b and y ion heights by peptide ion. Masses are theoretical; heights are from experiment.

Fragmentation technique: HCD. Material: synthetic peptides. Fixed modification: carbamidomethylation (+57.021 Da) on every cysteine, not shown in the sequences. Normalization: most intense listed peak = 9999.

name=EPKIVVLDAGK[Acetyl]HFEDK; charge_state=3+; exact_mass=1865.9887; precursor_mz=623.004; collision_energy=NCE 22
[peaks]
147.113, 988 y1
262.140, 2345 y2
338.158, 247 y5^2+
391.182, 370 y3
451.722, 617 y7^2+
468.282, 123 b4
487.241, 9999 y8^2+
538.251, 741 y4
544.754, 617 y9^2+
601.296, 1111 y10^2+
650.830, 988 y11^2+
665.380, 370 b12^2+
675.310, 1234 y5
700.364, 2345 y12^2+
756.906, 1975 y13^2+
803.435, 1111 b14^2+
820.954, 1111 y14^2+
860.949, 864 b15^2+
894.529, 988 b8
902.437, 1111 y7
1088.501, 617 y9

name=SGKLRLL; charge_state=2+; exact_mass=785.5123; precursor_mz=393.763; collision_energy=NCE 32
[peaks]
132.102, 500 y1
145.061, 800 b2
245.186, 300 y2
271.674, 1200 b5^2+
273.156, 200 b3
321.737, 1200 y5^2+
328.216, 400 b6^2+
350.247, 2400 y6^2+
386.240, 400 b4
401.287, 2400 y3
514.371, 9999 y4
542.341, 600 b5
642.466, 2099 y5
655.425, 200 b6
699.488, 1500 y6

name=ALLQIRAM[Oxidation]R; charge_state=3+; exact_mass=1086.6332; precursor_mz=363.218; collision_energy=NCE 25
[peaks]
175.119, 200 y1
185.128, 900 b2
331.692, 400 y5^2+
395.721, 1500 y6^2+
452.263, 9999 y7^2+
508.805, 1500 y8^2+

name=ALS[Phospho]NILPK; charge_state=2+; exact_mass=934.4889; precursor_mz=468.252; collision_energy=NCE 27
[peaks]
147.113, 1000 y1
185.128, 2199 b2
244.166, 9999 y2
352.127, 400 b3
357.250, 2400 y3
432.733, 1400 y7^2+
466.170, 400 b4
470.334, 500 y4
579.254, 1000 b5
584.377, 900 y5
751.375, 5400 y6
864.459, 100 y7

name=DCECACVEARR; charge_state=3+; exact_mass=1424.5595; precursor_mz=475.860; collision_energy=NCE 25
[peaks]
276.065, 1400 b2
315.688, 100 y5^2+
395.703, 600 y6^2+
405.107, 200 b3
431.222, 1500 y7^2+
511.237, 5097 y8^2+
575.758, 9999 y9^2+
655.774, 300 y10^2+

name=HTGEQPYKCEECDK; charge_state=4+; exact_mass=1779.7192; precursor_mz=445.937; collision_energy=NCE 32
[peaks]
147.113, 1700 y1
213.093, 200 b4^2+
239.114, 6298 b2
262.140, 1899 y2
296.135, 3798 b3
410.171, 3100 y9^3+
410.845, 700 b10^3+
422.170, 4099 y3
425.178, 7997 b4
484.694, 3200 y7^2+
551.213, 1999 y4
553.237, 1800 b5
566.226, 4099 y8^2+
614.752, 9999 y9^2+
615.764, 1300 b10^2+
680.256, 1600 y5
840.286, 7402 y6
968.381, 4599 y7
1131.445, 2300 y8

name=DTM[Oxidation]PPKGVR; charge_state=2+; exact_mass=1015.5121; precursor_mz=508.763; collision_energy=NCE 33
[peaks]
175.119, 600 y1
217.082, 900 b2
278.682, 300 y5^2+
327.208, 3401 y6^2+
331.209, 500 y3
364.117, 600 b3
400.726, 1200 y7^2+
451.250, 500 y8^2+
459.304, 200 y4
556.357, 1899 y5
653.409, 9999 y6
800.445, 400 y7
842.408, 200 b8

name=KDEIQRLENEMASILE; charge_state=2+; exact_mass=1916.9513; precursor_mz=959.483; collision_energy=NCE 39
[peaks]
148.060, 3601 y1
244.129, 2500 b2
261.145, 8500 y2
374.229, 100 y3
486.256, 700 b4
506.775, 1300 b8^2+
563.796, 3401 b9^2+
614.314, 5000 b5
628.318, 9999 b10^2+
663.338, 400 y6
693.838, 4099 b11^2+
729.356, 2500 b12^2+
770.416, 2600 b6
772.872, 1999 b13^2+
1012.542, 3100 b8
1126.585, 1500 b9
1255.628, 2300 b10
1304.651, 200 y11
1386.668, 600 b11

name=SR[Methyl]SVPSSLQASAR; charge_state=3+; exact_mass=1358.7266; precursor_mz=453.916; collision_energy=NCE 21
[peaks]
175.119, 200 y1
246.156, 500 y2
266.646, 1200 y5^2+
271.158, 400 b5^2+
314.674, 600 b6^2+
323.188, 1400 y6^2+
333.188, 2400 y3
358.190, 1500 b7^2+
366.704, 200 y7^2+
404.225, 8398 y4
414.732, 3100 b8^2+
444.257, 1999 b4
458.746, 1000 y9^2+
478.762, 1500 b9^2+
514.280, 1400 b10^2+
532.284, 9999 y5
628.341, 1500 b6
645.368, 1100 y6
715.373, 6201 b7
732.400, 600 y7
819.432, 200 y8
828.457, 2400 b8